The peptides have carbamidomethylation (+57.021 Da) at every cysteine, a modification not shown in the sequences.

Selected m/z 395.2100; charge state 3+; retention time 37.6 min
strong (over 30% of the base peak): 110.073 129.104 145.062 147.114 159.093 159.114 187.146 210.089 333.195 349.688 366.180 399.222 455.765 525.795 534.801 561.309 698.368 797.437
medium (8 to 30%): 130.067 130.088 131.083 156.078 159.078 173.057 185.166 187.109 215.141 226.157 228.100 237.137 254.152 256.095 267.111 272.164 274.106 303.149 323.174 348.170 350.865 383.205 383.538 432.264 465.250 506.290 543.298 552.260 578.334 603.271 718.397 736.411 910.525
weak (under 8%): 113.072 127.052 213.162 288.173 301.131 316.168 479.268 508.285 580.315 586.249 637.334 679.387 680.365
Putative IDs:
- N(deam)GTLVHEVWK, probability 99%
Chemical formula: C54H82N14O16
Precursor error: +4.1 ppm
Intensity explained: 76%
Cleavages seen: 9 of 9
From protein: Protein-glutamine gamma-glutamyltransferase E (TGM3, Q08188)
Residues: 527-536
Neutral mass: 1182.608 Da
Order taken from the database: none
Peak annotations:
mz,ion
147.11,y1
333.20,y2
432.26,y3
561.31,y4
698.37,y5
349.69,y5^2
797.44,y6
399.22,y6^2
910.53,y7
455.77,y7^2
506.29,y8^2
534.80,y9^2
173.06,b2
274.11,b3
129.10,y1-H2O
130.09,y1-NH3
316.17,y2-NH3
543.30,y4-H2O
525.80,y9-H2O^2
256.10,b3-H2O
145.06,a2
131.08,internal-GT-CO
159.08,internal-GT
185.17,internal-LV-CO
187.15,internal-TL-CO
213.16,internal-LV
215.14,internal-TL
237.14,internal-VH
254.15,internal-GTL-H2O
267.11,internal-HE
272.16,internal-GTL
348.17,internal-VHE-H2O
366.18,internal-VHE
465.25,internal-VHEV
479.27,internal-LVHE
552.26,internal-HEVW
110.07,imm(H)
159.09,imm(W)

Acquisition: Sample: Homo sapiens. The spectra were recorded with HCD fragmentation.